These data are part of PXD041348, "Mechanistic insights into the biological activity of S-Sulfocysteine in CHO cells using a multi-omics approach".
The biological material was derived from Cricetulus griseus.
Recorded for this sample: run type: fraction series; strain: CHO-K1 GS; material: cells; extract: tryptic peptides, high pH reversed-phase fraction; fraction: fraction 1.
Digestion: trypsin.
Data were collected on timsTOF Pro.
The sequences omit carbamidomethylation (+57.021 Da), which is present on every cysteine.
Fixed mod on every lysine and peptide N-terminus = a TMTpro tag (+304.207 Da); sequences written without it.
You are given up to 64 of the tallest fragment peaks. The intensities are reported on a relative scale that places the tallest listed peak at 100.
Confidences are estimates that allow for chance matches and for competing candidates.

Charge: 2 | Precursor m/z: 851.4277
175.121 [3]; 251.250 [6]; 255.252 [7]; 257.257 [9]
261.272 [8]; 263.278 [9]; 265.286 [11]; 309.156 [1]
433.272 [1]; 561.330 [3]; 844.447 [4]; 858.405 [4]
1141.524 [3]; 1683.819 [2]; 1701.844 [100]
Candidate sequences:
* QQPGEPGGQTDQR | probable
Calculated mass: 1700.8403 Da; Precursor mass error: +0.3 ppm; Bonds covered: 4 of 12; Protein match: Trans-Golgi network integral membrane protein 2 (Tgoln2, A0A9J7GGY1); Organism: Cricetulus griseus; Precursor neutral mass: 1700.841 Da
Fragment ions:
175.121 [3] [y(1)]; 251.250 [6] [unassigned]; 255.252 [7] [unassigned]; 257.257 [9] [unassigned]
261.272 [8] [unassigned]; 263.278 [9] [unassigned]; 265.286 [11] [unassigned]; 309.156 [1] [unassigned]
433.272 [1] [b(1)]; 561.330 [3] [b(2)]; 844.447 [4] [b(5)]; 858.405 [4] [y(8)]
1141.524 [3] [y(11)]; 1683.819 [2] [unassigned]; 1701.844 [100] [precursor]